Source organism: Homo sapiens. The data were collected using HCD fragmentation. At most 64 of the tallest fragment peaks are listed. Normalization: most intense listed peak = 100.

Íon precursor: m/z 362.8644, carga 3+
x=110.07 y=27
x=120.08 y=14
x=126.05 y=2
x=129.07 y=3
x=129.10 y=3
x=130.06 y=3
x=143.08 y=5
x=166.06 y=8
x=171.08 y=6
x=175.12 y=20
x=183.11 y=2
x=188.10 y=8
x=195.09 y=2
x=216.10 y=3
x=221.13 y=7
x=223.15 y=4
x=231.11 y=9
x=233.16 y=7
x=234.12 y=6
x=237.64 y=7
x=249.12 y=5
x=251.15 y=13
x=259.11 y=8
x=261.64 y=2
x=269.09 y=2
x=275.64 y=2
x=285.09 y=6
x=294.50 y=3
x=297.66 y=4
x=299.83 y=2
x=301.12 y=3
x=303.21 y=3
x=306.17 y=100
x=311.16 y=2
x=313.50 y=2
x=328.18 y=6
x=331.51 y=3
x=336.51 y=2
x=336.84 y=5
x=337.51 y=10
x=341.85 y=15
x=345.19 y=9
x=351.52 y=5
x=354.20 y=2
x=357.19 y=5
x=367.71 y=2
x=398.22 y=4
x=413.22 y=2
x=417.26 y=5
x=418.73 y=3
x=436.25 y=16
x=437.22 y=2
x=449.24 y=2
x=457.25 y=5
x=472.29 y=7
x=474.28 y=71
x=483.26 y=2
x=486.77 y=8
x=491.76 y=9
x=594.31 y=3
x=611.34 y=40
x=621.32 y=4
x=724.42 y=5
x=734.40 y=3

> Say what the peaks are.
110.07: imm H
120.08: imm F
175.12: y1
188.10: a2
195.09: internal-HG
216.10: b2
221.13: internal-TF-CO
223.15: internal-IH-CO
231.11: internal-TF-H2O
237.64: y4++
249.12: internal-TF
251.15: internal-IH
297.66: y5-NH3++
303.21: y2
306.17: y5++
354.20: y6-NH3++
357.19: precursor-NH3+++
398.22: internal-FIH
417.26: y3
436.25: y7++
457.25: y4-NH3
474.28: y4
486.77: y8++
594.31: y5-NH3
611.34: y5
724.42: y6

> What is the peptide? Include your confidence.
NTFIHGNKR, probability 0.99

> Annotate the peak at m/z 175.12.
m/z 175.12 = y1; the last residue (R), charge 1+.